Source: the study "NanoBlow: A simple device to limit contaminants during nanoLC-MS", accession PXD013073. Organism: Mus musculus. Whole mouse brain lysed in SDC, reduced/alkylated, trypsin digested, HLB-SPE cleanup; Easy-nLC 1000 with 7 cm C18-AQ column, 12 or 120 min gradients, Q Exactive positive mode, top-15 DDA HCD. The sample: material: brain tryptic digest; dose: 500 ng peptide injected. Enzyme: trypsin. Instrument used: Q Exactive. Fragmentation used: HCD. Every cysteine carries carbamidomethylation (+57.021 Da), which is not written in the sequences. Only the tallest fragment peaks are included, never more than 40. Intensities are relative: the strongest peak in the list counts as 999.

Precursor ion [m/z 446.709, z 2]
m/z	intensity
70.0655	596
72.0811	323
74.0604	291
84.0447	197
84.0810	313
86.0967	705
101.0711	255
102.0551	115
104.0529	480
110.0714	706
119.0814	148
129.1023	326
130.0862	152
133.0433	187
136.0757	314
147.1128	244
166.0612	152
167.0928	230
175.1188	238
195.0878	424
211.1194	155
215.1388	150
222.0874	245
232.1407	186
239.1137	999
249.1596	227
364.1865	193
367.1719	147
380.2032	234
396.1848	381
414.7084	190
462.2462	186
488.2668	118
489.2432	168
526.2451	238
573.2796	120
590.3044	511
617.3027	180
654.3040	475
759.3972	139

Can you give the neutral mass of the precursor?
891.403 Da, calculated as (m/z − 1.00728) × 2.

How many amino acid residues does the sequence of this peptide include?
Its length is 7 residues.

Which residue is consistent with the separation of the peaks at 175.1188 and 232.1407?
Gap 57.0219: glycine (G), residue mass 57.0215.

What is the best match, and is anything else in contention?
THQFM[Oxidation]GR
Probability: 99%

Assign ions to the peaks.
239.11 [b2], 110.07 [H immonium], 590.30 [y5-CH4SO], 104.05 [M immonium], 654.30 [y5], 396.18 [y6++], 74.06 [a1], 101.07 [Q immonium], 175.12 [y1], 526.25 [y4], 84.04 [Q-NH3 immonium], 364.19 [y6-CH4SO++], 414.71 [precursor-CH4SO++], 232.14 [y2], 462.25 [y4-CH4SO], 211.12 [a2], 367.17 [b3]

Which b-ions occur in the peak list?
b2 and b3.